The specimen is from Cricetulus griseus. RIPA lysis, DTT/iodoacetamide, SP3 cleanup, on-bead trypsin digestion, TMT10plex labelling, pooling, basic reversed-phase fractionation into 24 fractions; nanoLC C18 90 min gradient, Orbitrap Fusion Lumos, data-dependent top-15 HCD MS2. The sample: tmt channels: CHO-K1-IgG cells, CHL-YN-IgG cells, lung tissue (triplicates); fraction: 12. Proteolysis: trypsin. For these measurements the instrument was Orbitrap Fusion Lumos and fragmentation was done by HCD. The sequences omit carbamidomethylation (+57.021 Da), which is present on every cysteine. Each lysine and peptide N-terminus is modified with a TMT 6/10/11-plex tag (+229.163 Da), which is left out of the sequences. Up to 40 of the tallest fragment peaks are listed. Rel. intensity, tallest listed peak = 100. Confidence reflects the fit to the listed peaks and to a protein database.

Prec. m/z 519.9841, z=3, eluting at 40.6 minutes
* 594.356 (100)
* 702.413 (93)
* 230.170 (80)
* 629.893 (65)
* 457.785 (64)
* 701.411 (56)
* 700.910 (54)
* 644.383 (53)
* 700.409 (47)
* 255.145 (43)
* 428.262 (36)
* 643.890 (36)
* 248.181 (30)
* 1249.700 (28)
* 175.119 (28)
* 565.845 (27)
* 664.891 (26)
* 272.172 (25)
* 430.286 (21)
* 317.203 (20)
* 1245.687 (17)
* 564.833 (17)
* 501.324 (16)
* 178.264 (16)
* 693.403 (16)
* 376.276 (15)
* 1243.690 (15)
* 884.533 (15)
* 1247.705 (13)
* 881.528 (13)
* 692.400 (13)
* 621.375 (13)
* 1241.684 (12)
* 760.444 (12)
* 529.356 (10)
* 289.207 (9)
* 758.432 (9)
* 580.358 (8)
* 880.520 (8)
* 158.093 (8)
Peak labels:
175.119,y1 +R
272.172,y2 +P
428.262,y4 +GV
457.785,y6^2 +KE
564.833,y8^2 +VD
621.375,y9^2 +I
317.203,b1 +S
430.286,b2 +I
529.356,b3 +V
644.383,b4 +D
501.324,b5^2 +K
565.845,b6^2 +E
594.356,b7^2 +G
643.890,b8^2 +V
158.093,y1-17
255.145,y2-17
289.207,a1
230.170,intact tag
Peptide: SIVDKEGVPR
Confidence: 0.99
Calculated mass: 1556.9292 Da
Error: +0.8 ppm
Share of listed intensity explained: 51%
Backbone bonds with an ion: 9 of 9
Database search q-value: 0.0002
Residues whose order the peaks leave open: none